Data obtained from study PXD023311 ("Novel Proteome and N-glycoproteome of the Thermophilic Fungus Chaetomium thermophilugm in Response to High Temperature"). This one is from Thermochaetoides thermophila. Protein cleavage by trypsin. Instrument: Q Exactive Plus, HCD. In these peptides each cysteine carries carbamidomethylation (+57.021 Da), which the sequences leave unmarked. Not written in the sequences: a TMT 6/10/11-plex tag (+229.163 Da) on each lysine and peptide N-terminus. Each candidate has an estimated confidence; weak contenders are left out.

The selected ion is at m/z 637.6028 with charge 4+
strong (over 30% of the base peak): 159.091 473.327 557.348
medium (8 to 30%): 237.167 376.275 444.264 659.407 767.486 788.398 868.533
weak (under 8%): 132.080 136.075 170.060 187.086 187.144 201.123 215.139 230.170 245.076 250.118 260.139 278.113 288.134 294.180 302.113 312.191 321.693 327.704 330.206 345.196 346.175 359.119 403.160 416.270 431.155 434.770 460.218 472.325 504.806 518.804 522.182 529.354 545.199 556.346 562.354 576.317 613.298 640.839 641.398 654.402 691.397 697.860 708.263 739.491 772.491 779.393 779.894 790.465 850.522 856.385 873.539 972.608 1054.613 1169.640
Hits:
* DVLPLTWDENYVTLWPK (confidence 0.99)
Explained intensity: 86%
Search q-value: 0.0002
Source protein: Hydrolase-like protein (CTHT_0049390, G0SB94)
Protein's organism: Chaetomium thermophilum
Precursor neutral mass: 2546.382 Da
Fragment ions:
- y2, 473.33
- b3, 557.35
- immonium W, 159.09
- b5, 767.49
- y1, 376.28
- y3, 659.41
- b6, 868.53
- y2++, 237.17
- b2, 444.26
- b6-H2O, 850.52
- immonium Y, 136.08
- y5, 873.54
- cleaved tag, 230.17
- internal DEN, 359.12
- b4, 654.40
- y4, 772.49
- y3-NH3++, 321.69
- internal TWD, 403.16
- b7, 1054.61
- a5, 739.49
- internal DENY, 522.18
- b8, 1169.64
- b1, 345.20
- a2, 416.27
- internal WD, 302.11
- internal DE, 245.08
- a3, 529.35
- internal PLT, 312.19
- internal WDE, 431.16
- internal PLTWD, 613.30
- internal TW, 288.13
- internal PLT-H2O, 294.18
- internal NY, 278.11
- internal NY-CO, 250.12
- internal WDEN, 545.20
- y3++, 330.21
- internal LT, 215.14
- y6, 972.61
- y3-H2O, 641.40
- internal VT, 201.12
- internal TW-CO, 260.14
- internal LT-CO, 187.14